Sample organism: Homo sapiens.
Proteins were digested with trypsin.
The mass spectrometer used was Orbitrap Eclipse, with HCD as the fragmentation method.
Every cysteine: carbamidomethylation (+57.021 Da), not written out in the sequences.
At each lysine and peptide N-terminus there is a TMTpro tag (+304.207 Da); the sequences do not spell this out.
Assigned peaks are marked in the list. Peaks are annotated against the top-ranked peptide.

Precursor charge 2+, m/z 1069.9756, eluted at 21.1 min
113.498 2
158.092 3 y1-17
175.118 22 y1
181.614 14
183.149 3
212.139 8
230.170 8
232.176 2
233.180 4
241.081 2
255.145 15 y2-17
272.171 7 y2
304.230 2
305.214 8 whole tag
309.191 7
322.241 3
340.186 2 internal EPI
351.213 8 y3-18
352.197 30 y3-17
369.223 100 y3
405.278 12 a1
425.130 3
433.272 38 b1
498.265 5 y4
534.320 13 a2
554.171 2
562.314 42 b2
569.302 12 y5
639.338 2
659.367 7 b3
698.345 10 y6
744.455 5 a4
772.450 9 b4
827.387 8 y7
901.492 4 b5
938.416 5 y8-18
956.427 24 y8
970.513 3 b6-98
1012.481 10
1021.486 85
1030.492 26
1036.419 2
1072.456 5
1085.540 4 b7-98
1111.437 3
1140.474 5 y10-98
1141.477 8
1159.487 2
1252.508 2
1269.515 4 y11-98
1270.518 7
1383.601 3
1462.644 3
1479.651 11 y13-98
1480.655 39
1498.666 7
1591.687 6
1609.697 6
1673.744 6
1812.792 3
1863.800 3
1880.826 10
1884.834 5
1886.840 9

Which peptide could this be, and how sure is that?
QEPIES(+79.97)DEEEAEPPR
Chance of being right: 0.99